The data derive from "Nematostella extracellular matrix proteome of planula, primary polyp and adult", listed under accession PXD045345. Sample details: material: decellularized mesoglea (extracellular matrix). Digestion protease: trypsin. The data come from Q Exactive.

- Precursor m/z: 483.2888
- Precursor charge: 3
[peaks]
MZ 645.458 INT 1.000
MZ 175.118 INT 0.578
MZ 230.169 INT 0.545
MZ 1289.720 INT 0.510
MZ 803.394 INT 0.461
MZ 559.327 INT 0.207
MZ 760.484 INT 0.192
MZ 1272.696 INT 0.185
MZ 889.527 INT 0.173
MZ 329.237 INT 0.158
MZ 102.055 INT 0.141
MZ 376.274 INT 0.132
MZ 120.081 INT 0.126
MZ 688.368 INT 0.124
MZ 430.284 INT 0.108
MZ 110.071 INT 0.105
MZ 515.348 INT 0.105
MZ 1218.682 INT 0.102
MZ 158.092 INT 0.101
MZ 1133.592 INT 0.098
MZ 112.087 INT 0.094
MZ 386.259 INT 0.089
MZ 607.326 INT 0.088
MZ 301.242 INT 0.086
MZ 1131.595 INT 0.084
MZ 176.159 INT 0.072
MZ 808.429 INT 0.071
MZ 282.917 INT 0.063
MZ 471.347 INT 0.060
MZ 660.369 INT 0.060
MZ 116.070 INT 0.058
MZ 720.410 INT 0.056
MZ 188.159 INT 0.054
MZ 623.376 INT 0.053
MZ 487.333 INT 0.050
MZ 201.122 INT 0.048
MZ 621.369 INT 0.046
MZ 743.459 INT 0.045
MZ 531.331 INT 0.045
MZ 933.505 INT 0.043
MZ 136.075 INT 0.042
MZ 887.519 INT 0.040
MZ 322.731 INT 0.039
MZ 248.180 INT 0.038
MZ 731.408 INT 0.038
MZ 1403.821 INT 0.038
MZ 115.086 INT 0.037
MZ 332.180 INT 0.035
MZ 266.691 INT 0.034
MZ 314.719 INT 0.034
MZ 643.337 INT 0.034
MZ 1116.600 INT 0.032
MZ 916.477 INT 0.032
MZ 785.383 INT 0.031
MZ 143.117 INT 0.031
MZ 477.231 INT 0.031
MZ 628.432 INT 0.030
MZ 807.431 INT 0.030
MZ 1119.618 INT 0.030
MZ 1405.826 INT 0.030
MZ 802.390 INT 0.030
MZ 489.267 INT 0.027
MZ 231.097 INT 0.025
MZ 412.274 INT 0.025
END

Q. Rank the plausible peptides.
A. [+229.1629]-VTEEDLK[+229.1629]R
Certainty: 99%
Not ruled out: nothing close

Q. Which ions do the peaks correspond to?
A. 645.458 [y_3], 175.118 [y_1], 230.169 [intact tag], 803.394 [b_5], 559.327 [b_3], 760.484 [y_4], 889.527 [y_5], 329.237 [b_1], 102.055 [imm E], 688.368 [b_4], 430.284 [b_2], 515.348 [y_2-NH3], 158.092 [y_1-NH3], 112.087 [imm R-NH3], 301.242 [a_1], 471.347 [int(LK[+229.1629])], 660.369 [a_4], 743.459 [y_4-NH3], 531.331 [a_3], 266.691 [y_2^2], 314.719 [y_3-NH3^2], 916.477 [b_6], 785.383 [b_5-H2O], 628.432 [y_3-NH3], 1119.618 [y_7], 231.097 [int(TE)], 412.274 [b_2-H2O]

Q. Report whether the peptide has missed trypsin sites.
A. 1, after K7.

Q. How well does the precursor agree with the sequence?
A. We calculate m/z 483.2889, so the error is -0.2 ppm.

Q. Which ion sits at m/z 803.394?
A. m/z 803.394, ion b_5, the first 5 residues (VTEED), charge 1+.